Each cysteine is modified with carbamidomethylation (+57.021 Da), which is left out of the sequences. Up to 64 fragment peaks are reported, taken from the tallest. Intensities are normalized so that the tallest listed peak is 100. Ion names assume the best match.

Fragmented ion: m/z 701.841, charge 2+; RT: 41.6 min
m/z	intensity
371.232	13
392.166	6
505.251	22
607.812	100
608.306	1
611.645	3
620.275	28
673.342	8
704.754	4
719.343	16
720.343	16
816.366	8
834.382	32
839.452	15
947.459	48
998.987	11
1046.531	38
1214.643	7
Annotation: 392.166 y3, 505.251 y4, 620.275 y5, 719.343 y6, 834.382 y7, 947.459 y8, 1046.531 y9, 1214.643 y11, 607.812 y11(2+), 673.342 y12(2+), 816.366 y7-18
Proposed peptides:
1. GMPAVLDVDLGCR (firm, 99%)
PTMs: only the fixed ones | Intensity explained: 83% | Bonds covered: 9 of 12 | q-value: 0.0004 | Source protein: Uncharacterized protein (CHLRE_11g467701v5, A0A2K3D7R6) | Protein's organism: Chlamydomonas reinhardtii | Measured neutral mass: 1401.667 Da

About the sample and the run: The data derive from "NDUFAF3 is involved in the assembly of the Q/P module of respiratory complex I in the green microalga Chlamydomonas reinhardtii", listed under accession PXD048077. Sample organism: Chlamydomonas reinhardtii. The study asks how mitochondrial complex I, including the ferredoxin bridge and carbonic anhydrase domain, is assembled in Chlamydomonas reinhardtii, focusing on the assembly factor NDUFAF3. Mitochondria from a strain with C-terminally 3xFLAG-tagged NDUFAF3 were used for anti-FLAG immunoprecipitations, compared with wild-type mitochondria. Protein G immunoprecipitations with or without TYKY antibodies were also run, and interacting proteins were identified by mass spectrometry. Proteolysis was carried out with trypsin. Source instrument: Q Exactive.